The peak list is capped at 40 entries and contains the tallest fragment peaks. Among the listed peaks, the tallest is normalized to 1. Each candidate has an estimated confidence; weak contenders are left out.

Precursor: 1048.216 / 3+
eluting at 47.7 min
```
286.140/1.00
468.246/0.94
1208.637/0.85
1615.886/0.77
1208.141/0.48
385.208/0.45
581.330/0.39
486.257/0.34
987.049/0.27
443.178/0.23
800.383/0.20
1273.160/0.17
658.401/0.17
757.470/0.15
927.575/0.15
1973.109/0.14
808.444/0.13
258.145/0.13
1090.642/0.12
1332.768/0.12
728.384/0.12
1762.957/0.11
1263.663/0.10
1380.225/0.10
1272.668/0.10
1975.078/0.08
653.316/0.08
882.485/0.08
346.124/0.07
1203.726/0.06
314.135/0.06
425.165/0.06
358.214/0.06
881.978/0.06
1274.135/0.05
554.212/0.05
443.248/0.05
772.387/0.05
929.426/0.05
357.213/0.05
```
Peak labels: y(6) 658.401; y(7) 757.470; y(9) 927.575; y(10) 1090.642; y(11) 1203.726; y(12) 1332.768; y(15) 1615.886; y(15)^2 808.444; y(16) 1762.957; y(16)^2 881.978; y(18) 1973.109; y(18)^2 987.049; y(22)^2 1208.141; y(23)^2 1272.668; b(2) 286.140; b(3) 385.208; b(4) 486.257; b(6) 728.384; y(23)-H2O^2 1263.663; b(4)-H2O 468.246; b(5)-H2O 581.330; a(2) 258.145; a(3) 357.213; internal EPS 314.135; internal SEE 346.124; internal PLF 358.214; internal EPSE 443.178; internal VTIE 443.248; internal PSEEPL 653.316; y(16)^2+i 882.485; y(22)^2+i 1208.637; y(23)^2+i 1273.160
Assignment: [+57.0215]-LDVTIEPSEEPLFPADELYGIVGANLKR
Est. probability: 70%
Competing matches: another sequence or form (confidence 30%)

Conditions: This one is from Homo sapiens. Conditions of this sample: strain: HepG2; material: cells; genotype: overexpression of Flag/SBP-tagged PHF2; extract: streptavidin affinity pull-down; treatment: bait: Flag/SBP-PHF2. Digest: trypsin. Instrument: Q Exactive (fragmentation by HCD).